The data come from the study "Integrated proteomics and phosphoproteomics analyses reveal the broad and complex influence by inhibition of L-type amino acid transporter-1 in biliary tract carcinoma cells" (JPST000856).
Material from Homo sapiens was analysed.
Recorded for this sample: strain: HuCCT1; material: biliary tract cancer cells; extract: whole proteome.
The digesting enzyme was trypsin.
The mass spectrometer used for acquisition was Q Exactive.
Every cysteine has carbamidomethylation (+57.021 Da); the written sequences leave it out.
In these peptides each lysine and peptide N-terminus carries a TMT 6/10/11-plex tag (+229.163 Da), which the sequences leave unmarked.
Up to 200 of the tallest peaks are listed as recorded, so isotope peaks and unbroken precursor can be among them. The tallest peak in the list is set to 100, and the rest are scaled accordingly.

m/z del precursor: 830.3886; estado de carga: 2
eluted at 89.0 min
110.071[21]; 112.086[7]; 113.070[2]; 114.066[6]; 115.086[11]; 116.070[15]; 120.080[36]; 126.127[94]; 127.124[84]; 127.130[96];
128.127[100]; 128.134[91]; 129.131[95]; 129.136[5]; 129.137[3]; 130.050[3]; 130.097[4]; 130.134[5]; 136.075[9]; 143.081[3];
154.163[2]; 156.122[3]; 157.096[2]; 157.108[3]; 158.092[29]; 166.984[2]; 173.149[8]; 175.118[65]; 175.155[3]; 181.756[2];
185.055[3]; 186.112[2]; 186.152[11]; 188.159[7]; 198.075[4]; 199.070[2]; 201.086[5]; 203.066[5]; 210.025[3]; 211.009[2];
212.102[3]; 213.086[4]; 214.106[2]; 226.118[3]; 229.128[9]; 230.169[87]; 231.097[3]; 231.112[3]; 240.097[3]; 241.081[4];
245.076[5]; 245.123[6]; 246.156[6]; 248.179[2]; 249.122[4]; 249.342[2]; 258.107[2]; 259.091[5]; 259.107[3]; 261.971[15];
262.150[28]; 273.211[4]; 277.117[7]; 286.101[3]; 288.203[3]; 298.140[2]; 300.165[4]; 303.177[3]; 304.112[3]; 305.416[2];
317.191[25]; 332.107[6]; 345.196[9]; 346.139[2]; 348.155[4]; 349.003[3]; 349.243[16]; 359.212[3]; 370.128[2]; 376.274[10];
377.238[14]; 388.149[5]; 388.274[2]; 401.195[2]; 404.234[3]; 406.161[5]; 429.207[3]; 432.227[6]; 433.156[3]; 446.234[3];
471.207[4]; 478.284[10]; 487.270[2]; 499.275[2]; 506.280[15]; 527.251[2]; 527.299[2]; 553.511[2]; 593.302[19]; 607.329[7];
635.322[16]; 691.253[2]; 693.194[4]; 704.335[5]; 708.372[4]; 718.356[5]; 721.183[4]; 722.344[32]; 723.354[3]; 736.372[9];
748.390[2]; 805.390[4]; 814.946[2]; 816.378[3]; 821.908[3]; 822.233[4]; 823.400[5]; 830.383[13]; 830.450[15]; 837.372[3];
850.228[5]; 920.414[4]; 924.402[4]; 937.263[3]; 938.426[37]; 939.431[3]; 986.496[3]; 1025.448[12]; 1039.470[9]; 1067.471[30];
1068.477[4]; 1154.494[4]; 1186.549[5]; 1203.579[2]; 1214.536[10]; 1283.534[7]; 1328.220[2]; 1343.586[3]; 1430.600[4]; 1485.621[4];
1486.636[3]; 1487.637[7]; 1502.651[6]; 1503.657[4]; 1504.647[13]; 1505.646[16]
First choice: FQ(+0.98)ETSDEFEAAR - 99%
Modified residues: deamidation on Q2; Formula: C69[13C]4H107N16[15N]O27; Calculated mass: 1658.7627 Da; Precursor error: -0.0 ppm; Matched intensity: 78%; Bond coverage: 11 of 11; Taxon: Homo sapiens; Precursor neutral mass: 1658.763 Da
Explained peaks:
* 112.086 = imm. R-NH3
* 115.086 = int. AA-CO
* 120.080 = imm. F
* 126.127 = reporter
* 127.124 = reporter
* 127.130 = reporter
* 128.127 = reporter
* 128.134 = reporter
* 129.131 = reporter
* 129.136 = reporter
* 129.137 = reporter
* 130.134 = reporter
* 143.081 = int. AA
* 157.108 = y1-H2O
* 158.092 = y1-NH3
* 175.118 = y1
* 185.055 = int. SD-H2O
* 201.086 = int. EA
* 203.066 = int. SD
* 213.086 = int. ET-H2O
* 229.128 = y2-NH3
* 230.169 = tag ion
* 231.097 = int. ET
* 241.081 = int. Q(+0.98)E-H2O
* 245.076 = int. DE
* 246.156 = y2
* 249.122 = int. EF-CO
* 259.091 = int. Q(+0.98)E
* 259.107 = int. EF-H2O
* 277.117 = int. EF
* 286.101 = int. TSD-H2O
* 300.165 = y3-NH3
* 304.112 = int. TSD
* 317.191 = y3
* 332.107 = int. SDE
* 348.155 = int. FEA
* 349.243 = a1
* 377.238 = b1
* 388.149 = int. EFE-H2O
* 406.161 = int. EFE
* 429.207 = y4-NH3
* 433.156 = int. ETSD
* 446.234 = y4
* 478.284 = a2
* 506.280 = b2
* 593.302 = y5
* 607.329 = a3
* 635.322 = b3
* 704.335 = y6-H2O
* 708.372 = a4
* 718.356 = b4-H2O
* 722.344 = y6
* 723.354 = y6 M+1
* 736.372 = b4
* 805.390 = b5-H2O
* 823.400 = b5
* 830.383 = precursor²⁺
* 837.372 = y7
* 920.414 = b6-H2O
* 924.402 = y8
* 938.426 = b6
* 939.431 = b6 M+1
* 1025.448 = y9
* 1039.470 = a7
* 1067.471 = b7
* 1068.477 = b7 M+1
* 1154.494 = y10
* 1186.549 = a8
* 1214.536 = b8
* 1283.534 = y11
* 1343.586 = b9